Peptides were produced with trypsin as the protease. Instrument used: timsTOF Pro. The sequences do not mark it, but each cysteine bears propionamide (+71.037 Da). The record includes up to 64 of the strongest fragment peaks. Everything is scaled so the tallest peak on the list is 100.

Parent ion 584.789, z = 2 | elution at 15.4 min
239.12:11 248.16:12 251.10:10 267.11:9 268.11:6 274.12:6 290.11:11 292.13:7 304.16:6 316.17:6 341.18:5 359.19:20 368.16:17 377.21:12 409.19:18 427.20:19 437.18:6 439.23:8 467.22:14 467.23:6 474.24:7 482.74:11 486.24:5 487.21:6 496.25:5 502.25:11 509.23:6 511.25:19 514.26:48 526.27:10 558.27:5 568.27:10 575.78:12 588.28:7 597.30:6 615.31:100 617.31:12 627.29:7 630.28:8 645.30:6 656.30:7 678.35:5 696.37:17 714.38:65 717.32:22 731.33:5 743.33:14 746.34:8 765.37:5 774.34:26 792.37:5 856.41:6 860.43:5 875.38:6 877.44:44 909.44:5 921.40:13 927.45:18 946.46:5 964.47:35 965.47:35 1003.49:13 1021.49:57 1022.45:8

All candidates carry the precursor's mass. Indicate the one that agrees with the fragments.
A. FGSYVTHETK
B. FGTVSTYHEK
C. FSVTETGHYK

A - FGSYVTHETK. Totals of matched b and y ions: 15 for A, 5 for B and 3 for C.

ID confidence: 0.99
Fragment assignments: {"y5": 615.31, "y6": 714.38, "y9": 1021.49, "y4": 514.26, "y7": 877.44, "y8+i": 965.47, "y8": 964.47, "b7-H2O": 774.34, "y3-H2O": 359.19, "y9^2": 511.25, "y6-H2O": 696.37, "internal VTHE": 467.22, "b8": 921.40, "y9-H2O": 1003.49, "y2": 248.16, "y3": 377.21, "precursor-H2O^2": 575.78, "y9-H2O^2": 502.25, "y8^2": 482.74, "internal TH": 239.12, "internal SY": 251.10, "y7^2": 439.23, "b9": 1022.45, "b3": 292.13, "b3-H2O": 274.12, "b4-H2O": 437.18, "y5-H2O": 597.30, "y8-H2O": 946.46, "y4-H2O": 496.25, "y7-NH3": 860.43, "b7": 792.37}